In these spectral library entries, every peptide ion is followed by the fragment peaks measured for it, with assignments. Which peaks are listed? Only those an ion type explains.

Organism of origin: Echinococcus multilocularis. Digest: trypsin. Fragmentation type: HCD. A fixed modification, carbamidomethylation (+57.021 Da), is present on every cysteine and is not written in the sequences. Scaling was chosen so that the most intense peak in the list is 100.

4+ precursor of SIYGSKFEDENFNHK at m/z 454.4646
* 129.102|44 y1-H2O
* 130.087|7 y1-NH3
* 136.076|85 immonium Y
* 147.113|11 y1
* 173.129|100 a2
* 193.097|3 internal YG-CO
* 198.124|2 internal SK-H2O
* 201.124|6 b2
* 216.134|5 internal SK
* 217.082|5 internal ED-CO
* 221.093|3 internal YG
* 245.078|3 internal ED
* 252.109|3 internal NH
* 266.162|5 y2-H2O
* 284.172|8 y2
* 381.187|2 y3-NH3
* 385.682|3 y6-H2O 2+
* 398.213|7 y3
* 420.222|4 internal GSKF
* 528.256|2 y4-NH3
* 545.284|6 y4
* 642.297|3 y5-NH3
* 659.327|5 y5
* 717.823|3 y12-NH3 2+
* 726.325|3 y12 2+
* 771.342|3 y6-NH3
* 788.368|3 y6
* 886.361|3 y7-NH3
* 903.397|3 y7
* 1032.432|3 y8
* 1162.485|3 y9-NH3
* 1179.500|3 y9
Confidence: confident

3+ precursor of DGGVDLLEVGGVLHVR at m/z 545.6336
* 129.102|26 internal GV-CO
* 145.061|18 a2
* 157.097|12 internal GV
* 173.056|47 b2
* 175.119|27 y1
* 187.107|9 internal VD-CO
* 199.181|58 internal LL-CO
* 201.124|49 internal DL-CO
* 212.067|6 b3-H2O
* 214.119|8 internal GGV
* 215.102|9 internal VD
* 215.139|16 internal LE-CO
* 227.175|31 internal LL
* 229.118|45 internal DL
* 230.077|82 b3
* 243.134|36 internal LE
* 272.125|11 internal GVD
* 274.187|9 y2
* 301.150|16 a4
* 328.186|5 internal VDL
* 329.146|10 b4
* 340.713|4 y6 2+
* 342.202|19 internal DLL
* 356.216|5 internal LLE
* 369.224|13 y7 2+
* 394.218|6 y3-NH3
* 411.246|21 y3
* 418.759|13 y8 2+
* 426.163|5 b5-H2O
* 444.171|5 b5
* 471.248|11 internal DLLE
* 524.332|26 y4
* 539.822|6 y10 2+
* 680.422|21 y6
* 720.411|5 y7-NH3
* 737.442|100 y7
* 836.510|58 y8
* 947.541|6 y9-H2O
* 965.555|45 y9
* 1078.636|12 y10
Confidence: confident

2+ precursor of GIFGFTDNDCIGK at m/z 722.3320
* 120.081|100 immonium F
* 129.102|11 y1-H2O
* 130.087|5 y1-NH3
* 133.043|2 immonium C(cam)
* 143.118|32 a2
* 147.113|6 y1
* 171.113|12 b2
* 177.102|7 internal FG-CO
* 186.124|4 y2-H2O
* 204.134|19 y2
* 205.097|10 internal FG
* 221.128|3 internal FT-CO
* 249.123|3 internal FT
* 300.171|2 b3-H2O
* 317.218|5 y3
* 318.181|2 b3
* 347.208|2 a4
* 352.166|2 internal FGF
* 375.203|4 b4
* 390.108|2 internal NDC
* 446.151|3 internal TDND
* 477.249|11 y4
* 554.741|2 y10-H2O 2+
* 592.277|5 y5
* 628.268|2 y11-H2O 2+
* 706.318|9 y6
* 821.344|13 y7
* 904.383|2 y8-H2O
* 905.375|2 y8-NH3
* 922.393|22 y8
* 1069.457|8 y9
* 1108.477|2 y10-H2O
* 1109.466|2 y10-NH3
* 1126.483|15 y10
* 1273.558|4 y11
Confidence: confident

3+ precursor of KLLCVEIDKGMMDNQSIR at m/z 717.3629
* 175.119|51 y1
* 199.180|32 internal LL-CO
* 201.123|9 internal SI
* 224.175|9 b2-H2O
* 225.159|9 b2-NH3
* 227.176|22 internal LL
* 229.116|12 internal VE
* 232.111|18 internal CV-CO
* 242.186|13 b2
* 260.107|14 internal CV
* 274.121|27 internal LC
* 337.259|12 b3-H2O
* 355.270|10 b3
* 373.191|12 internal LCV
* 375.235|10 y3
* 387.206|11 internal LLC
* 389.148|22 internal CVE
* 502.232|20 internal LCVE
* 590.286|11 y10 2+
* 614.366|11 b5
* 617.340|49 y5
* 732.363|43 y6
* 743.409|12 b6
* 818.397|10 y14 2+
* 856.495|10 b7
* 863.404|55 y7
* 898.410|18 y15 2+
* 954.951|20 y16 2+
* 971.519|18 b8
* 994.443|25 y8
* 1011.491|12 y17 2+
* 1051.467|100 y9
* 1179.558|25 y10
* 1294.583|26 y11
* 1407.667|11 y12
* 1536.699|10 y13
Confidence: confident

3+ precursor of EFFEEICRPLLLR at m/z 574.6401
* 120.081|100 immonium F
* 133.043|2 immonium C(cam)
* 158.092|2 y1-NH3
* 175.119|18 y1
* 211.143|1 internal PL
* 241.081|1 internal EE-H2O
* 249.123|32 a2
* 259.091|3 internal EE
* 259.110|2 b2-H2O
* 271.176|2 y2-NH3
* 274.121|1 internal IC
* 277.118|16 b2
* 288.203|2 y2
* 324.229|1 internal PLL
* 384.266|5 y6 2+
* 401.286|2 y3
* 455.771|1 y7-NH3 2+
* 464.282|10 y7 2+
* 520.823|21 y8 2+
* 576.343|5 y9-H2O 2+
* 576.836|3 y9-NH3 2+
* 585.345|34 y9 2+
* 611.424|13 y5
* 640.860|12 y10-H2O 2+
* 649.865|34 y10 2+
* 714.883|1 y11-NH3 2+
* 723.399|37 y11 2+
* 750.501|2 y6-NH3
* 796.932|3 y12 2+
* 910.528|5 y7-NH3
* 1023.611|3 y8-NH3
* 1152.657|1 y9-NH3
Confidence: confident